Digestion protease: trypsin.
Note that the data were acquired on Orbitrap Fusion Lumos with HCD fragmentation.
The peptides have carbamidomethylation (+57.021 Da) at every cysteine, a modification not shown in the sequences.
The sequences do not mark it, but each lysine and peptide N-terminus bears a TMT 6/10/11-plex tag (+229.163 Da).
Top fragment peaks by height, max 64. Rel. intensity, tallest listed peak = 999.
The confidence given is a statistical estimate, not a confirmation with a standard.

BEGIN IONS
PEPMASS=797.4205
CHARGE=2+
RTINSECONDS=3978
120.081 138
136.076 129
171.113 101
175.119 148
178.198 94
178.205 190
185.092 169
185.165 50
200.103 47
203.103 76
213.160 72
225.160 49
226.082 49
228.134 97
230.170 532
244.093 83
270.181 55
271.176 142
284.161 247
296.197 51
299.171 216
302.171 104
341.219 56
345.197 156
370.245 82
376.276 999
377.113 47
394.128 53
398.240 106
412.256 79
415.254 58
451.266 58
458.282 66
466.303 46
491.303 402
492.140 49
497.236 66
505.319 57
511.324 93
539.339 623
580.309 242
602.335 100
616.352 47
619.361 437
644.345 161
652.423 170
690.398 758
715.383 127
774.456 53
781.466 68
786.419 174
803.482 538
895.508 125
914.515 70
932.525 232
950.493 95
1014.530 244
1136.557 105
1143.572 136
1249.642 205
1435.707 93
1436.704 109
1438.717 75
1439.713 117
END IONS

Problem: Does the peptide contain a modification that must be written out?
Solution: Yes. Present: deamidation on N8.

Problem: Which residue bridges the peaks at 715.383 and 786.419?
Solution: The two peaks differ by 71.036; this matches alanine (A), residue mass 71.037.

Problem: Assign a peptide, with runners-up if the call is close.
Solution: DLGEAALN[+0.9840]EYLR
Reliability: 0.99

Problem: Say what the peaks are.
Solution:
230.170,intact tag
1014.530,b8
580.309,y4
1249.642,y11
786.419,b6
644.345,b4
345.197,b1
175.119,y1
271.176,y2-NH3
1143.572,b9
136.076,imm Y
715.383,b5
1136.557,y10
950.493,y8
458.282,b2
451.266,y3
616.352,a4